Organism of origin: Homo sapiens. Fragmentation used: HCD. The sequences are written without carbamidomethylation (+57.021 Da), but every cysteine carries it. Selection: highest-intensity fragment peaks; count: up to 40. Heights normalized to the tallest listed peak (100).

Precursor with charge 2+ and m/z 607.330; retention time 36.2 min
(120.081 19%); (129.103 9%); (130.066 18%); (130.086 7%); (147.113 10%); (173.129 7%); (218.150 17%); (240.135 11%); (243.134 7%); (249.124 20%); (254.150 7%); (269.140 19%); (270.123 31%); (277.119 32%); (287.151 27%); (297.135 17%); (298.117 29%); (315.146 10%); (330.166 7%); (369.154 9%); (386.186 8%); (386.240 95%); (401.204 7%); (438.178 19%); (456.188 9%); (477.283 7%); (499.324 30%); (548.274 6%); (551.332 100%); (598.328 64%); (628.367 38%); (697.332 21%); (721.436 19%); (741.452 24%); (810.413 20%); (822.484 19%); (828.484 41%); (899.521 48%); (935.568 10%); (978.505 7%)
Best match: QWASLELPAAK (confidence 99%)
Elemental formula: C56H88N14O16
Monoisotopic mass: 1212.6503 Da
Bonds covered: 8 of 10
From protein: Cysteine and histidine-rich domain-containing protein 1 (CHORDC1, Q9UHD1)
Protein positions: 311-321
Measured neutral mass: 1212.645 Da
What each peak is: 147.113 y1; 218.150 y2; 386.240 y4; 499.324 y5; 628.367 y6; 741.452 y7; 828.484 y8; 899.521 y9; 315.146 b2; 386.186 b3; 129.103 y1-18; 130.086 y1-17; 297.135 b2-18; 298.117 b2-17; 369.154 b3-17; 456.188 b4-17; 697.332 b6-18; 810.413 b7-18; 978.505 b9-18; 287.151 a2; 598.328 parent-18(2+); 240.135 internal-PAA; 243.134 internal-LE; 330.166 internal-SLE; 401.204 internal-ASLE